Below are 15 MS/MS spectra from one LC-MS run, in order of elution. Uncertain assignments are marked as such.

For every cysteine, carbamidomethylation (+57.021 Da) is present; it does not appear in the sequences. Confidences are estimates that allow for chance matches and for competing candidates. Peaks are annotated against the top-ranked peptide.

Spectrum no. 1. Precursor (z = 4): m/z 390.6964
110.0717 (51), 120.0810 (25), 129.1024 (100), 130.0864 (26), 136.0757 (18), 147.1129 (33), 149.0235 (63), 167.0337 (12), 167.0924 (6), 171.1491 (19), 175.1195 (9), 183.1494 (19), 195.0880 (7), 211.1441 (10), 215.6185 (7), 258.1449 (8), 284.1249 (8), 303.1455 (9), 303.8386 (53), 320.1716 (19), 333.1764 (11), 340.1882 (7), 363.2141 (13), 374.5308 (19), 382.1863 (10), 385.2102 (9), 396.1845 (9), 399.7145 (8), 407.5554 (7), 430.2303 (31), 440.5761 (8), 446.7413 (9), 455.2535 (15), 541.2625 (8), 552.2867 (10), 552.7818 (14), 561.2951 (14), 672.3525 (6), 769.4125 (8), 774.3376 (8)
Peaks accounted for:
* 147.1129 = y1 +K
* 333.1764 = y3 +GQ[Deamidated]
* 167.0924 = y3 2+
* 430.2303 = y4 +P
* 215.6185 = y4 2+
* 672.3525 = y6 +LE
* 769.4125 = y7 +P
* 385.2102 = y7 2+
* 396.1845 = b7 2+
* 129.1024 = y1-H2O
* 130.0864 = y1-NH3
* 258.1449 = y2-H2O
* 541.2625 = y5-H2O
* 284.1249 = EPG internal
* 340.1882 = PLE internal
* 110.0717 = Imm-H
Candidate: CLHSVGHPLEPGQ[Deamidated]K (85%)

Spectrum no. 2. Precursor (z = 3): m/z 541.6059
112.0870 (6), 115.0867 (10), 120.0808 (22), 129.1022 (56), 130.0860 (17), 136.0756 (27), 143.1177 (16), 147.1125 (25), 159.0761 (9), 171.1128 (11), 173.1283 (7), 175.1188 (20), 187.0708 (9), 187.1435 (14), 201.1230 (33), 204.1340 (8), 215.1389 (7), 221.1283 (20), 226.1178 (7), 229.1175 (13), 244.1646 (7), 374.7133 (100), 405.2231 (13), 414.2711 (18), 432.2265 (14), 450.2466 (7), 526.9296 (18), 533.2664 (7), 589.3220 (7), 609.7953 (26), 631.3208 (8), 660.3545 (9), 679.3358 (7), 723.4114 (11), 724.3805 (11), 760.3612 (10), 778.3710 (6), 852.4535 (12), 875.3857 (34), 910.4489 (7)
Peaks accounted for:
* 175.1188 = y1 +R
* 450.2466 = y3 +FQ
* 374.7133 = y6 2+ +AAR
* 432.2265 = y7 2+ +N[Deamidated]
* 609.7953 = y10 2+ +PEE
* 405.2231 = b3 +TFR
* 631.3208 = b5 +PE
* 760.3612 = b6 +E
* 875.3857 = b7 +N[Deamidated]
* 589.3220 = y4-NH3
* 660.3545 = y5-NH3
* 679.3358 = y11-NH3 2+
* 221.1283 = a2
* 159.0761 = N[Deamidated]A-CO internal
* 187.0708 = N[Deamidated]A internal
* 112.0870 = Imm-R-NH3
* 120.0808 = Imm-F
Candidate: TFRPEEN[Deamidated]AARFQR (99%)

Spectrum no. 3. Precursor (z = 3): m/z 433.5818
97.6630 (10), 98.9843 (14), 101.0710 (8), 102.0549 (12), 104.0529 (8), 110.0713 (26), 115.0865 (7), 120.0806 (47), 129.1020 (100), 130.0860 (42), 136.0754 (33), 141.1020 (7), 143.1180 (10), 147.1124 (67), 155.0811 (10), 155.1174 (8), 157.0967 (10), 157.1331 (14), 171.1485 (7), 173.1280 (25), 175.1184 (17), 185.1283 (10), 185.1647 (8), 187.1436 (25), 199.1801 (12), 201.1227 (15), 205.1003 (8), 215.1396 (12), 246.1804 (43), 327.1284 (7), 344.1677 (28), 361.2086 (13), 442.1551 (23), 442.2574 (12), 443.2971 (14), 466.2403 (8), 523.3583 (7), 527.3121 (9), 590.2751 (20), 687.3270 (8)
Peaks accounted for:
* 147.1124 = y1 +K
* 246.1804 = y2 +V
* 361.2086 = y3 +D
* 590.2751 = y6 +GGN[Deamidated]
* 687.3270 = y7 +P
* 344.1677 = y7 2+
* 129.1020 = y1-H2O
* 130.0860 = y1-NH3
* 155.1174 = b3-H2O 2+
* 523.3583 = b5-H2O
* 327.1284 = PGGN[Deamidated] internal
* 442.1551 = PGGN[Deamidated]D internal
Candidate: KVVITAPGGN[Deamidated]DVK (85%)

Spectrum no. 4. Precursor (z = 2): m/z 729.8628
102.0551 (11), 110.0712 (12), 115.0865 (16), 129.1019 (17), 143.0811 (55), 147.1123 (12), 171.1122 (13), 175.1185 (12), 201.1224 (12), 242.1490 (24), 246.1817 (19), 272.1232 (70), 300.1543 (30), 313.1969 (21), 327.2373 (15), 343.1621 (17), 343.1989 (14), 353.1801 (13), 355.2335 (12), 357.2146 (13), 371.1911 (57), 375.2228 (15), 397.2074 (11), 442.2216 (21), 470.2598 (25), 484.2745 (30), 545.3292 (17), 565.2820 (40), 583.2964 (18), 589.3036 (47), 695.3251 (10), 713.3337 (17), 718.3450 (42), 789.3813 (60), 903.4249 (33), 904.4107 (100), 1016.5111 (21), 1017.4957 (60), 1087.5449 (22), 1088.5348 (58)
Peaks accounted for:
* 175.1185 = y1 +R
* 589.3036 = y6
* 718.3450 = y7 +E
* 789.3813 = y8 +A
* 904.4107 = y9 +N[Deamidated]
* 1017.4957 = y10 +L
* 1088.5348 = y11 +A
* 143.0811 = b2 +AA
* 272.1232 = b3 +E
* 371.1911 = b4 +V
* 353.1801 = b4-H2O
* 115.0865 = a2
* 343.1989 = a4
* 171.1122 = VA internal
* 300.1543 = AEV internal
* 102.0551 = Imm-E
Candidate: AAEVALN[Deamidated]AEGATNAR (99%)

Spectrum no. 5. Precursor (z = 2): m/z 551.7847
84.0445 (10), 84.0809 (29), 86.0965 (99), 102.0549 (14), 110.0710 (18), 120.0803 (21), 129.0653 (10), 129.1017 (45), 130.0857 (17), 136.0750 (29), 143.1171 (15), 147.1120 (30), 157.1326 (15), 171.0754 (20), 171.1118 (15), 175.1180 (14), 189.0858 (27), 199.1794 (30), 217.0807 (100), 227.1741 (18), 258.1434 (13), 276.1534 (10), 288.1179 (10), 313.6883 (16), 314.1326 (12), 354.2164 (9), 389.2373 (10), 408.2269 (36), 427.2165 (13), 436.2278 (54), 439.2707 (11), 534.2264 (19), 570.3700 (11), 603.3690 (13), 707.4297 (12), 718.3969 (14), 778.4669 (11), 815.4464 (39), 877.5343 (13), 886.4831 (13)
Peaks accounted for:
* 147.1120 = y1 +K
* 276.1534 = y2 +E
* 389.2373 = y3 +I
* 603.3690 = y5 +TL
* 718.3969 = y6 +N[Deamidated]
* 815.4464 = y7 +P
* 408.2269 = y7 2+
* 886.4831 = y8 +A
* 217.0807 = b2 +TD
* 288.1179 = b3 +A
* 129.1017 = y1-H2O
* 130.0857 = y1-NH3
* 258.1434 = y2-H2O
* 189.0858 = a2
* 199.1794 = LI-CO internal
* 227.1741 = LI internal
* 314.1326 = PN[Deamidated]T internal
* 427.2165 = PN[Deamidated]TL internal
* 84.0445 = Imm-E-H2O
* 84.0809 = Imm-K-NH3
* 86.0965 = Imm-L/I
* 102.0549 = Imm-E
Candidate: TDAPN[Deamidated]TLIEK (99%)

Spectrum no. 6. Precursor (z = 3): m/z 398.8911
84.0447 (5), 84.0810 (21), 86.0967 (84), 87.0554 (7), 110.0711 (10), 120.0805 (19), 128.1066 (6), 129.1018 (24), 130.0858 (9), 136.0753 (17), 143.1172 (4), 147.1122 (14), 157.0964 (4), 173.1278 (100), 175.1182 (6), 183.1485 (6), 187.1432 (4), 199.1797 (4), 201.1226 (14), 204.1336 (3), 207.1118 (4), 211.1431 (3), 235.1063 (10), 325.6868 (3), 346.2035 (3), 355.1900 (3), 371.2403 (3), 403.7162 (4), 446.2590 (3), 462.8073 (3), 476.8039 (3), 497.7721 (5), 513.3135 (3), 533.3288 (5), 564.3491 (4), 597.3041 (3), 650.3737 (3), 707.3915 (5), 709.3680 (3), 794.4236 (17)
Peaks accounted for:
* 513.3135 = y5
* 650.3737 = y6 +H
* 325.6868 = y6 2+
* 707.3915 = y7 +G
* 794.4236 = y8 +S
* 497.7721 = y10 2+ +SL
* 201.1226 = b2 +SI
* 173.1278 = a2
* 183.1485 = PI-CO internal
* 211.1431 = PI internal
* 86.0967 = Imm-L/I
* 110.0711 = Imm-H
Candidate: SISLSGHRAPIG (85%)

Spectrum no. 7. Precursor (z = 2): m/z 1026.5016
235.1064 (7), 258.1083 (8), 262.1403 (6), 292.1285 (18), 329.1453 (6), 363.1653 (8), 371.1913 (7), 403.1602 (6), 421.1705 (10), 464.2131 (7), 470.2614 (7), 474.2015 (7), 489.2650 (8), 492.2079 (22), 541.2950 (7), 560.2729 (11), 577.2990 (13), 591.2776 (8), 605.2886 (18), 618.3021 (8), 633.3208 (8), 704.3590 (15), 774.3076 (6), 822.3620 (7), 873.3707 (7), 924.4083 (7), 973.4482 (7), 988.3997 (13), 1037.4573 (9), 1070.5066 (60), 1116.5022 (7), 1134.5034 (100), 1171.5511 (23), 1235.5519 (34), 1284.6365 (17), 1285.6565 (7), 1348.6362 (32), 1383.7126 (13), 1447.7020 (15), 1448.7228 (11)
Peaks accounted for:
* 262.1403 = y2 +DK
* 489.2650 = y5 +GAV
* 618.3021 = y6 +Q[Deamidated]
* 822.3620 = y8 +GM[Oxidation]
* 1037.4573 = y11 +GSA
* 1134.5034 = y12 +P
* 1235.5519 = y13 +T
* 1348.6362 = y14 +L
* 1447.7020 = y15 +V
* 235.1064 = b2 +AY
* 292.1285 = b3 +G
* 363.1653 = b4 +A
* 492.2079 = b5 +E
* 605.2886 = b6 +I
* 704.3590 = b7 +V
* 973.4482 = y11-CH4SO
* 1070.5066 = y12-CH4SO
* 1116.5022 = y12-H2O
* 1171.5511 = y13-CH4SO
* 1284.6365 = y14-CH4SO
* 1383.7126 = y15-CH4SO
* 474.2015 = b5-H2O
* 464.2131 = a5
* 577.2990 = a6
* 258.1083 = GAE internal
* 371.1913 = GAEI internal
* 421.1705 = YGAE internal
Candidate: AYGAEIVLTPGSAGM[Oxidation]Q[Deamidated]GAVDK (98%)

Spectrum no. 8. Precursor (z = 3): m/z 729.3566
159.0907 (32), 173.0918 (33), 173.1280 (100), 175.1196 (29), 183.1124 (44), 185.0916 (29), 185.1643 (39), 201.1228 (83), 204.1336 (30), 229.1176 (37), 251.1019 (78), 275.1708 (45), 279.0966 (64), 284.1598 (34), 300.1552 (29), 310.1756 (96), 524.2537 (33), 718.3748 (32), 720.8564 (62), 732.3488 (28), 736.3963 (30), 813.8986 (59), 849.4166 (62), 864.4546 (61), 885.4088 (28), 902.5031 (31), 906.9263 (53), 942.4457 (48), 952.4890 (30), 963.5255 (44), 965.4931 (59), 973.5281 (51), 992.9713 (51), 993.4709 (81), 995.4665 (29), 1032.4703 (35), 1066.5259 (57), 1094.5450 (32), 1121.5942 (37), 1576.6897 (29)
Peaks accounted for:
* 310.1756 = y2 +YK
* 995.4665 = y9
* 720.8564 = y13 2+
* 813.8986 = y14 2+ +W
* 849.4166 = y15 2+ +A
* 906.9263 = y16 2+ +N[Deamidated]
* 942.4457 = y17 2+ +A
* 992.9713 = y18 2+ +T
* 201.1228 = b2 +VT
* 183.1124 = b2-H2O
* 284.1598 = b3-H2O
* 173.1280 = a2
* 173.0918 = TA internal
* 185.0916 = PS internal
* 159.0907 = Imm-W
* 993.4709 = y18 2+ isotope
Candidate: VTTAN[Deamidated]AWFAARPSGTEDVYK with an M+1 precursor (90%)

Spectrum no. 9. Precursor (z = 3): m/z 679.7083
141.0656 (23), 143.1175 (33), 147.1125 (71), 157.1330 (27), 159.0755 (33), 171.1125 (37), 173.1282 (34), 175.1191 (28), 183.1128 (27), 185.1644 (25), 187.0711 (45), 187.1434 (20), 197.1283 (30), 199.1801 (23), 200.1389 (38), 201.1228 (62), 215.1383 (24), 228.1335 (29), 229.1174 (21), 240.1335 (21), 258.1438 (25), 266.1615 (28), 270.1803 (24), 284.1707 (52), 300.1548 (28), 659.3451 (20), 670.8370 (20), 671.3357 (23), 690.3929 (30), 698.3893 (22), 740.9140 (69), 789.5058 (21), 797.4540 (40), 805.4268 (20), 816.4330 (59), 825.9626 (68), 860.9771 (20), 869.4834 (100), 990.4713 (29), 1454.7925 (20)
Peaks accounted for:
* 147.1125 = y1 +K
* 284.1707 = y2 +H
* 698.3893 = y6
* 797.4540 = y7 +V
* 690.3929 = y13 2+
* 740.9140 = y14 2+ +T
* 825.9626 = y16 2+ +GI
* 869.4834 = y17 2+ +S
* 187.0711 = b2 +AD
* 300.1548 = b3 +L
* 266.1615 = y2-H2O
* 860.9771 = y17-NH3 2+
* 159.0755 = a2
* 143.1175 = GI-CO internal
* 171.1125 = GI internal
* 173.1282 = LS-CO internal
* 183.1128 = LS-H2O internal
* 187.1434 = IT-CO internal
* 197.1283 = IT-H2O internal
* 200.1389 = NL-CO internal
* 201.1228 = LS internal
* 215.1383 = IT internal
* 228.1335 = NL internal
* 229.1174 = DL internal
* 240.1335 = LSG-H2O internal
* 258.1438 = LSG internal
Candidate: ADLSGITGARNLAVSQ[Deamidated]VVHK (80%); ADLSGITGARN[Deamidated]LAVSQVVHK (5%)
Localization is not certain.

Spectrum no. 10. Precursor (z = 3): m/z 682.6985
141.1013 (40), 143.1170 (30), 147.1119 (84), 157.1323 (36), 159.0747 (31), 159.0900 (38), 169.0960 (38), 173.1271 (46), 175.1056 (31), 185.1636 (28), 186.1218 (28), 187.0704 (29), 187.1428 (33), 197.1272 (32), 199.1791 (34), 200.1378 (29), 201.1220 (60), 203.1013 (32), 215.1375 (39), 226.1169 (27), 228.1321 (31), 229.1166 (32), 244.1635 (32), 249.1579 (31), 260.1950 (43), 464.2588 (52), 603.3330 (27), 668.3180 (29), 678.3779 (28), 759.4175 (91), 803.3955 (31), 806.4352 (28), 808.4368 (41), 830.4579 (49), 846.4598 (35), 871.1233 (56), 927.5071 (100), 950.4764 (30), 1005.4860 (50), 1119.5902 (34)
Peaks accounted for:
* 147.1119 = y1 +K
* 260.1950 = y2 +I
* 603.3330 = y5 +DVE
* 759.4175 = y7 +GV
* 830.4579 = y8 +A
* 927.5071 = y9 +P
* 464.2588 = y9 2+
* 203.1013 = b2 +TT
* 1005.4860 = b9
* 175.1056 = a2
* 226.1169 = PAG internal
* 228.1321 = AGV internal
Candidate: TTDALM[Oxidation]KLDLPAGVDVEIK with an M+1 precursor (90%)

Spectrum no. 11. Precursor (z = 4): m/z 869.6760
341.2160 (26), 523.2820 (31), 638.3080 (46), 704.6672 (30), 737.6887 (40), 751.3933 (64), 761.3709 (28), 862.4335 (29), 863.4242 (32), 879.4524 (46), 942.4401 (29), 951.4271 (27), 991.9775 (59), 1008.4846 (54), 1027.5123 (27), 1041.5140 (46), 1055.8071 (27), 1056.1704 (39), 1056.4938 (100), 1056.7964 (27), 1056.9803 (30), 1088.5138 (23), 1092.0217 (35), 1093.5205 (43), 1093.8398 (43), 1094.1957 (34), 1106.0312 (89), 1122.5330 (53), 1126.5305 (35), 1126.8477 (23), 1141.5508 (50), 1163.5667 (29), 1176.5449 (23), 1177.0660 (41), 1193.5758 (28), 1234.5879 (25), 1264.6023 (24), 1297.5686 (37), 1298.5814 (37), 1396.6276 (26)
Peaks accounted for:
* 523.2820 = y4
* 638.3080 = y5 +D
* 751.3933 = y6 +L
* 879.4524 = y7 +Q
* 1008.4846 = y8 +E
* 1122.5330 = y9 +N
* 1193.5758 = y10 +A
* 1264.6023 = y11 +A
* 1055.8071 = y28 3+
* 1093.5205 = y29 3+ +I
* 991.9775 = b18 2+
* 1041.5140 = b19 2+ +V
* 1106.0312 = b20 2+ +E
* 737.6887 = b20 3+
* 1141.5508 = b21 2+ +A
* 761.3709 = b21 3+
* 1177.0660 = b22 2+ +A
* 862.4335 = y7-NH3
* 1176.5449 = y10-NH3
Candidate: VPIDSEMRGMWGPRPTATVEAANEQLDNYVK with an M+1 precursor (90%)

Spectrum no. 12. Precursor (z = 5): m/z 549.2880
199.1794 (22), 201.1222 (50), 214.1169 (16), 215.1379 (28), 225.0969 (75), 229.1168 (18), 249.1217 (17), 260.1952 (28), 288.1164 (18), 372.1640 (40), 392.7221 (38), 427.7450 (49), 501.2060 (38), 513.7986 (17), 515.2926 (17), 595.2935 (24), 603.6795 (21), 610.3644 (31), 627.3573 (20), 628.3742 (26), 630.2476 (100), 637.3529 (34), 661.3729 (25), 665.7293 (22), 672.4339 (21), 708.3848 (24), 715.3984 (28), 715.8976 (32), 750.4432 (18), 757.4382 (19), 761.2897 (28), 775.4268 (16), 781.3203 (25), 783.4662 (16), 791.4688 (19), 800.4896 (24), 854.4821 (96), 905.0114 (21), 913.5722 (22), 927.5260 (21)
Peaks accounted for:
* 260.1952 = y2 +IK
* 610.3644 = y5 +HNV
* 854.4821 = y7 +PF
* 427.7450 = y7 2+
* 905.0114 = y15 2+
* 603.6795 = y15 3+
* 627.3573 = y16 3+ +A
* 225.0969 = b2 +SH
* 372.1640 = b3 +F
* 501.2060 = b4 +E
* 630.2476 = b5 +E
* 761.2897 = b6 +M
* 201.1222 = DL-CO internal
* 214.1169 = NV internal
* 229.1168 = DL internal
* 288.1164 = TAD internal
* 515.2926 = ERTK internal
* 595.2935 = PFHNV internal
Candidate: SHFEEMTADLLERTKVPFHNVIK with an M+1 precursor (99%)

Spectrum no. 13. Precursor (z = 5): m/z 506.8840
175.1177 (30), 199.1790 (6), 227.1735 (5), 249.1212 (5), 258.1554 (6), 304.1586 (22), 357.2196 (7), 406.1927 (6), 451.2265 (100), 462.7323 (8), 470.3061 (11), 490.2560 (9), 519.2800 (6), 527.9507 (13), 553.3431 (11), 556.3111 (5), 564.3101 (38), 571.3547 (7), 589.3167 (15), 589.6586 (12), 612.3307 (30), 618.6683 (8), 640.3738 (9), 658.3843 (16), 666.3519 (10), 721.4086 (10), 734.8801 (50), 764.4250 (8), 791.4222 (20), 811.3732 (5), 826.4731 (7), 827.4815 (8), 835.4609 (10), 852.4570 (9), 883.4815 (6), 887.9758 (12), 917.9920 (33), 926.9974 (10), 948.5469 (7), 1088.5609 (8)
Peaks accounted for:
* 175.1177 = y1 +R
* 304.1586 = y2 +E
* 451.2265 = y3 +F
* 564.3101 = y4 +L
* 764.4250 = y6 +SI
* 835.4609 = y7 +A
* 948.5469 = y8 +L
* 721.4086 = y12 2+
* 852.4570 = y14 2+ +FD
* 887.9758 = y15 2+ +A
* 258.1554 = b2 +TR
* 357.2196 = b3 +V
* 470.3061 = b4 +I
* 571.3547 = b5 +T
* 658.3843 = b6 +S
* 826.4731 = b8 +PA
* 1088.5609 = b10 +FD
* 666.3519 = b12 2+ +SR
* 734.8801 = b13 2+ +H
* 490.2560 = b13 3+
* 791.4222 = b14 2+ +I
* 527.9507 = b14 3+
* 883.4815 = b16 2+ +LA
* 926.9974 = b17 2+ +S
* 553.3431 = b5-H2O
* 640.3738 = b6-H2O
* 917.9920 = b17-H2O 2+
* 199.1790 = IL-CO internal
* 227.1735 = IL internal
* 827.4815 = b8 isotope
Candidate: TRVITSPAFDSRHILASILFER with an M+1 precursor (99%)

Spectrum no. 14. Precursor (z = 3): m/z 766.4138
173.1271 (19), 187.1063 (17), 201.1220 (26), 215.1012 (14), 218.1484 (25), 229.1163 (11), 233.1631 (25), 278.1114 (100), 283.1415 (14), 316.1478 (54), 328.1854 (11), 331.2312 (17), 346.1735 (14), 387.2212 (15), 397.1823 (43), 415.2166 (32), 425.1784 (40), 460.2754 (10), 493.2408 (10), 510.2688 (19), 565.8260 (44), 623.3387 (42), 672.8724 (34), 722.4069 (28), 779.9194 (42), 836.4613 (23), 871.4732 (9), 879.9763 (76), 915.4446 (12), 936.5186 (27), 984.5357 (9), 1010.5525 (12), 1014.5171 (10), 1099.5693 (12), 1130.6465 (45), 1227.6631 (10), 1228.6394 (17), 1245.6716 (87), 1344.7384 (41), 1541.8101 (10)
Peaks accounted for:
* 218.1484 = y2 +AK
* 331.2312 = y3 +L
* 460.2754 = y4 +E
* 1130.6465 = y11
* 565.8260 = y11 2+
* 1245.6716 = y12 +D
* 623.3387 = y12 2+
* 1344.7384 = y13 +V
* 672.8724 = y13 2+
* 722.4069 = y14 2+ +V
* 779.9194 = y15 2+ +D
* 836.4613 = y16 2+ +L
* 879.9763 = y17 2+ +S
* 936.5186 = y18 2+ +I
* 278.1114 = b3 +GGY
* 425.1784 = b4 +F
* 201.1220 = y2-NH3
* 1227.6631 = y12-H2O
* 1228.6394 = y12-NH3
* 1541.8101 = y15-NH3
* 397.1823 = a4
* 187.1063 = DV-CO internal
* 215.1012 = DV internal
* 229.1163 = LD internal
* 316.1478 = SLD internal
* 328.1854 = LDV internal
* 415.2166 = SLDV internal
Candidate: GGYFISLDVVDGTASRVVELAK with an M+1 precursor (99%)

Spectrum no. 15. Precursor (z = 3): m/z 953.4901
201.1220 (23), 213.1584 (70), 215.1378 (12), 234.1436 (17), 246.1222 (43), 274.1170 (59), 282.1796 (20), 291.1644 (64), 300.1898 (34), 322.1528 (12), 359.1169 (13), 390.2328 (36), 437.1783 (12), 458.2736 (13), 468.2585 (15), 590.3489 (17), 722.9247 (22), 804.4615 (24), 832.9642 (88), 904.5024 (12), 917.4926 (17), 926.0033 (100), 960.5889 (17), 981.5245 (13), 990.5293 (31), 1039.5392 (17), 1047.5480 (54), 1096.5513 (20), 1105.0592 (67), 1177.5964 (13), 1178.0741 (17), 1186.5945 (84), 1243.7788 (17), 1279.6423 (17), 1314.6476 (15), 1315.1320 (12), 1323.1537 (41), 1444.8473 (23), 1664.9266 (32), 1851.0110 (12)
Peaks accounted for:
* 234.1436 = y2 +SK
* 291.1644 = y3 +G
* 390.2328 = y4 +V
* 590.3489 = y6 +SL
* 960.5889 = y9 +RLT
* 1243.7788 = y12 +ALV
* 1444.8473 = y14 +SN
* 722.9247 = y14 2+
* 804.4615 = y15 2+ +Y
* 1664.9266 = y16 +G
* 832.9642 = y16 2+
* 1851.0110 = y17 +W
* 926.0033 = y17 2+
* 990.5293 = y18 2+ +E
* 1047.5480 = y19 2+ +N
* 1105.0592 = y20 2+ +D
* 1186.5945 = y21 2+ +Y
* 1279.6423 = y22 2+ +W
* 1323.1537 = y23 2+ +S
* 213.1584 = b2 +VL
* 300.1898 = b3 +S
* 1178.0741 = b20 2+
* 917.4926 = y17-NH3 2+
* 981.5245 = y18-H2O 2+
* 1096.5513 = y20-NH3 2+
* 1177.5964 = y21-H2O 2+
* 1314.6476 = y23-NH3 2+
* 282.1796 = b3-H2O
* 468.2585 = b4-H2O
* 201.1220 = LS internal
* 215.1378 = LT internal
* 246.1222 = SW-CO internal
* 274.1170 = SW internal
* 359.1169 = DNE internal
* 437.1783 = SWY internal
* 458.2736 = RLTS internal
Candidate: VLSWYDNEWGYSNALVRLTSLVGSK with an M+1 precursor (99%)

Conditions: Sample details: organism: Homo sapiens; material: dental calculus (archaeological). The peptides result from digestion with trypsin. The peptide ions were fragmented by HCD; the mass spectrometer was Q Exactive Plus.